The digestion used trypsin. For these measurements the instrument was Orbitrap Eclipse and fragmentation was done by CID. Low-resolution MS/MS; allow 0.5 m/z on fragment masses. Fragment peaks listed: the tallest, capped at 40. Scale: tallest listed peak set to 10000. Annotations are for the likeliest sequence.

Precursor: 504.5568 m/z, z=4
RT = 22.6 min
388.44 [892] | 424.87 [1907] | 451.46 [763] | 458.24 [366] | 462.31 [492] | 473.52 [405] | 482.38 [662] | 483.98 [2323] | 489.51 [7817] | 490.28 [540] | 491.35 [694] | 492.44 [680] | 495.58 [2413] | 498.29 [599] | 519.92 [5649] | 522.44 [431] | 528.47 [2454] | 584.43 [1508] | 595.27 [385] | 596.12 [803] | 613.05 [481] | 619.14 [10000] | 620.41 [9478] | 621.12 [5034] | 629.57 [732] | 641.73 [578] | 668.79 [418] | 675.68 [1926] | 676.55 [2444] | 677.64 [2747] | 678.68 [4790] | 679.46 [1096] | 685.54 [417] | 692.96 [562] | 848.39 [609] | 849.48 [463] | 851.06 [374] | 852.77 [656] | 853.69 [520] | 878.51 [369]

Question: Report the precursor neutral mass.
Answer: 2014.198 Da, the result of (m/z minus 1.00728) times 4.

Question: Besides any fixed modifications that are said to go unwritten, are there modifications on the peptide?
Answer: Yes, the following: a TMTpro tag on the N-terminus, a TMTpro tag on K3 and a TMTpro tag on K9.

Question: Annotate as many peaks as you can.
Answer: y(1) at 451.46; y(4)²⁺ at 424.87; y(5)²⁺ at 489.51; b(2) at 491.35; b(4)²⁺ at 519.92; b(5)²⁺ at 584.43

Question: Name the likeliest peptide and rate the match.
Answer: [TMTpro]-ADK[TMTpro]DEQIRK[TMTpro], probability 95%